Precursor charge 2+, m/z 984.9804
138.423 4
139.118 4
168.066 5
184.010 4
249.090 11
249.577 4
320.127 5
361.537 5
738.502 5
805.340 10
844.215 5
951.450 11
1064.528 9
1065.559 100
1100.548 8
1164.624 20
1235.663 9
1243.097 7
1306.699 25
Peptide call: TM(+15.99)AEDVAAVPFSSGTTGLAK (0.90)
Chemical formula: C84H137N21O31S; Calculated mass: 1967.9510 Da; Error: -2.4 ppm; Matched intensity: 71%; Backbone bonds with an ion: 6 of 19; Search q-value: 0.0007; Neutral mass: 1967.946 Da
Explained peaks: 249.090: b2; 320.127: b3; 805.340: b8; 1065.559: y11; 1164.624: y12; 1235.663: y13; 1306.699: y14

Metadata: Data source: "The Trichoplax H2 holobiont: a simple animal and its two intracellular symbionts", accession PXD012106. Sample species: Trichoplax sp. H2. The proteins underwent trypsin digestion. Mass spectrometer Q Exactive, fragmentation HCD.